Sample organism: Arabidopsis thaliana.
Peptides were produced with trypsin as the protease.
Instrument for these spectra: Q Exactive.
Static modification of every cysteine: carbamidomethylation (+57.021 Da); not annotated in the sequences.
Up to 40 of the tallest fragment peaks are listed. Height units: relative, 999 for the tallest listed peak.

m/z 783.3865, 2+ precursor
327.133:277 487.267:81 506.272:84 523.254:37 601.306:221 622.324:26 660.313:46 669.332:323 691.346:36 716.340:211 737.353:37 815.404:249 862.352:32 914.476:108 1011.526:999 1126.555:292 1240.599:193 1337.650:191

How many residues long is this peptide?
14 amino acid residues.

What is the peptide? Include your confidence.
DIPNDPVVDNPNTR
Certainty: confident, 99%

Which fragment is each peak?
327.133,int PND
487.267,y(4)
506.272,y(9)^2
523.254,int PNDPV
601.306,y(5)
622.324,int PNDPVV
669.332,y(12)^2
716.340,y(6)
815.404,y(7)
914.476,y(8)
1011.526,y(9)
1126.555,y(10)
1240.599,y(11)
1337.650,y(12)

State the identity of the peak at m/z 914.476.
mz=914.476; ion=y(8); description=the last 8 residues (VVDNPNTR), charge 1+

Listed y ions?
y4, y5, y6, y7, y8, y9, y10, y11 and y12.

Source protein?
(thale cress) hypothetical protein (AT9943_LOCUS9770, A0A7G2EEM9), residues 292 to 305; the same sequence is also encoded elsewhere (other genes: 3).